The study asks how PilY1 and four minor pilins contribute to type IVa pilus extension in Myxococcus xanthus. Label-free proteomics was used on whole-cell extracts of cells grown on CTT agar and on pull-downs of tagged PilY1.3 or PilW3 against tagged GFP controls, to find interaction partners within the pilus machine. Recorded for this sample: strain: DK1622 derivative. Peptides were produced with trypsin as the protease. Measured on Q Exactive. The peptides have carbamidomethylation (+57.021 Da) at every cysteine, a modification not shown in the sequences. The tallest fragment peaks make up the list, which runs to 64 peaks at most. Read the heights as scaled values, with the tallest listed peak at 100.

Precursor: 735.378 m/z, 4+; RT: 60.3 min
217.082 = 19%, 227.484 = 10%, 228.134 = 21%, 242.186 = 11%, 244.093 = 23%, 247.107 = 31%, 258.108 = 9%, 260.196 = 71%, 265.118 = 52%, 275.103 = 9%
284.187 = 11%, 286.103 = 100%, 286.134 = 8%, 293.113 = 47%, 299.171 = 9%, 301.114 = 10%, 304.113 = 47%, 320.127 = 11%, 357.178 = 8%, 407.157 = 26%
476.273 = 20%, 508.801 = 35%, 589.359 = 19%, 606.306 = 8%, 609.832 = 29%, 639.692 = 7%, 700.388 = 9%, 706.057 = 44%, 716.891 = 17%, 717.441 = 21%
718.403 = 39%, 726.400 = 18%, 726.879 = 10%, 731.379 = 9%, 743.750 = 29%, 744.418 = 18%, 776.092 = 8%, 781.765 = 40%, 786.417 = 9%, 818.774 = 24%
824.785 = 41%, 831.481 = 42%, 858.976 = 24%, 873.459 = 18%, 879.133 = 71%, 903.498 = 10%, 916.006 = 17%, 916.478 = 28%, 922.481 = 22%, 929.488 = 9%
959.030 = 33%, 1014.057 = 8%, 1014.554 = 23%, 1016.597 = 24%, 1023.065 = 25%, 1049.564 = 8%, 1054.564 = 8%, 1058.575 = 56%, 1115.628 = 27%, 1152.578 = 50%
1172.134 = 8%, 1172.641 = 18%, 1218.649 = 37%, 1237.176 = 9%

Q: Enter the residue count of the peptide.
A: 26 residues in total.

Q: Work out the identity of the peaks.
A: internal-SE 217.082, internal-NL 228.134, y2-H2O 242.186, internal-EN 244.093, internal-QE 258.108, y2 260.196, internal-EY-CO 265.118, internal-EY-H2O 275.103, b3-H2O 286.103, internal-EY 293.113, internal-NLA 299.171, b3 304.113, internal-ENL 357.178, internal-YEN 407.157, y4 476.273, y9²⁺ 508.801, y5 589.359, y11²⁺ 609.832, y17³⁺ 639.692, y6-H2O 700.388, y19³⁺ 706.057, y6 718.403, y20³⁺ 743.750, y21³⁺ 781.765, y14-NH3²⁺ 786.417, y22³⁺ 824.785, y7 831.481, y15²⁺ 858.976, y23³⁺ 879.133, y17²⁺ 959.030, y18-H2O²⁺ 1014.057, y18-NH3²⁺ 1014.554, y9 1016.597, y18²⁺ 1023.065, y19-H2O²⁺ 1049.564, y19²⁺ 1058.575, y21²⁺ 1172.134, y21²⁺ iso1 1172.641, y11 1218.649

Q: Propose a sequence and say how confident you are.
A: SSEYENLAQSLKQEISDGKIELSELK
Reliability: very high

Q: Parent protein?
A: Chemotaxis protein MotB (MXAN_0855, Q1DE07), residues 122 to 147.

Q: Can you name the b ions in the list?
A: b3.

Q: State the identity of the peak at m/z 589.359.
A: That's y5 at m/z 589.359, in other words the last 5 residues (LSELK), charge 1+.

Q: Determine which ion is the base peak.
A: For m/z 286.103, the assignment is b3-H2O: the first 3 residues (SSE), charge 1+ after loss of water.